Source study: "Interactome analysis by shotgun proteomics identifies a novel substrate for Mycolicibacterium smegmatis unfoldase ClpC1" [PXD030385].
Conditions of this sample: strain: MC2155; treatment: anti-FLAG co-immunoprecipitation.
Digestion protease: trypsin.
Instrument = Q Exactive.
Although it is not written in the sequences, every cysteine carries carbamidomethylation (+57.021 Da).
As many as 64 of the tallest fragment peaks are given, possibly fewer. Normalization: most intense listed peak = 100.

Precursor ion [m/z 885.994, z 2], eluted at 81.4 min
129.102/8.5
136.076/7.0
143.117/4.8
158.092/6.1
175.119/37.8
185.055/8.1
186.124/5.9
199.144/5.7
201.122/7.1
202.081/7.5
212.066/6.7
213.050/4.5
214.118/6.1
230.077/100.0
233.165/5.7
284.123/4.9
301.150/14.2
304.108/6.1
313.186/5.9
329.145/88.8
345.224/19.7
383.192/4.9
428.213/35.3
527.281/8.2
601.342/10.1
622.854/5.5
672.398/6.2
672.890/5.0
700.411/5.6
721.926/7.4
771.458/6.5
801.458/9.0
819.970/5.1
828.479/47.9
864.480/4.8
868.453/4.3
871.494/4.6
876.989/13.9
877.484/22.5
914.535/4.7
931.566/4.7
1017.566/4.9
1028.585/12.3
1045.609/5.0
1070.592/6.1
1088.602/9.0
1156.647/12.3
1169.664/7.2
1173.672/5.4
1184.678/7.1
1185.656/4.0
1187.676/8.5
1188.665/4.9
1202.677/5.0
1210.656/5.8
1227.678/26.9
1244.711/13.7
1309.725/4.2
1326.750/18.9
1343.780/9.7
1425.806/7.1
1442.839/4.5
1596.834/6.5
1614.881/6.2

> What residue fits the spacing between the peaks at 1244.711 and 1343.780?
Subtraction gives 99.069, which matches the residue mass of valine (V) (99.068).

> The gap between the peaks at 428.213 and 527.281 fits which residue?
The spacing of 99.068 matches valine (V), whose residue mass is 99.068.

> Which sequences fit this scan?
DNVVVAQNLTVSSLRR (99%)

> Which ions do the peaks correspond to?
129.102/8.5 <?>
136.076/7.0 <?>
143.117/4.8 <?>
158.092/6.1 <y_1-NH3>
175.119/37.8 <y_1>
185.055/8.1 <?>
186.124/5.9 <int. NV-CO>
199.144/5.7 <int. VV>
201.122/7.1 <int. TV>
202.081/7.5 <a_2>
212.066/6.7 <b_2-H2O>
213.050/4.5 <b_2-NH3>
214.118/6.1 <int. NV>
230.077/100.0 <b_2>
233.165/5.7 <?>
284.123/4.9 <?>
301.150/14.2 <a_3>
304.108/6.1 <?>
313.186/5.9 <int. NVV>
329.145/88.8 <b_3>
345.224/19.7 <?>
383.192/4.9 <?>
428.213/35.3 <b_4>
527.281/8.2 <b_5>
601.342/10.1 <y_5-NH3>
622.854/5.5 <y_11²⁺>
672.398/6.2 <?>
672.890/5.0 <?>
700.411/5.6 <y_6-NH3>
721.926/7.4 <y_13²⁺>
771.458/6.5 <y_14²⁺>
801.458/9.0 <y_7-NH3>
819.970/5.1 <y_15-NH3²⁺>
828.479/47.9 <y_15²⁺>
864.480/4.8 <?>
868.453/4.3 <?>
871.494/4.6 <?>
876.989/13.9 <prec-H2O²⁺>
877.484/22.5 <prec-NH3²⁺>
914.535/4.7 <y_8-NH3>
931.566/4.7 <y_8>
1017.566/4.9 <?>
1028.585/12.3 <y_9-NH3>
1045.609/5.0 <y_9>
1070.592/6.1 <?>
1088.602/9.0 <?>
1156.647/12.3 <y_10-NH3>
1169.664/7.2 <?>
1173.672/5.4 <y_10>
1184.678/7.1 <?>
1185.656/4.0 <?>
1187.676/8.5 <?>
1188.665/4.9 <?>
1202.677/5.0 <?>
1210.656/5.8 <?>
1227.678/26.9 <y_11-NH3>
1244.711/13.7 <y_11>
1309.725/4.2 <?>
1326.750/18.9 <y_12-NH3>
1343.780/9.7 <y_12>
1425.806/7.1 <y_13-NH3>
1442.839/4.5 <y_13>
1596.834/6.5 <?>
1614.881/6.2 <?>

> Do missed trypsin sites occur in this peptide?
1 in total, after R15.

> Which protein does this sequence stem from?
Translation initiation factor IF-2 (infB, I7FJV9), residues 879 to 894.